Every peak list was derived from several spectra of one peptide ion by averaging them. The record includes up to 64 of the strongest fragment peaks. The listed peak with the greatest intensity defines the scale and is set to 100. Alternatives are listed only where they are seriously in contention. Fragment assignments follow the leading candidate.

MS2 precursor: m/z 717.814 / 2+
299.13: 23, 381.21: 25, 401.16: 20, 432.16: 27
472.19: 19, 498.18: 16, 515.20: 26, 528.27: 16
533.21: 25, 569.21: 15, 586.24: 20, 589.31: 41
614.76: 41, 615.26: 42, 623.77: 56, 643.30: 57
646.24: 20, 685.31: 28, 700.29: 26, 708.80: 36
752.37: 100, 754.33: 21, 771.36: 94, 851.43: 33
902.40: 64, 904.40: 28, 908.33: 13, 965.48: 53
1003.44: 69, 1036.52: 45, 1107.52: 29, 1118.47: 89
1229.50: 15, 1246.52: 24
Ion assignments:
381.21 → y3 +YAK
528.27 → y4 +F
643.30 → y5 +D
771.36 → y6 +Q
902.40 → y7 +M
1003.44 → y8 +T
1118.47 → y9 +D
1246.52 → y10 +Q
623.77 → y10++
432.16 → b4
533.21 → b5 +T
754.33 → y6-NH3
1229.50 → y10-NH3
614.76 → y10-H2O++
615.26 → y10-NH3++
299.13 → b3-H2O
515.20 → b5-H2O
646.24 → b6-H2O
708.80 → precursor-H2O++
Rank 1: TSQDTMQDFYAK
Confidence: 0.99
Intensity explained: 61%

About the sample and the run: This sample is of Zea mays origin. MS2 fragmentation method: CID.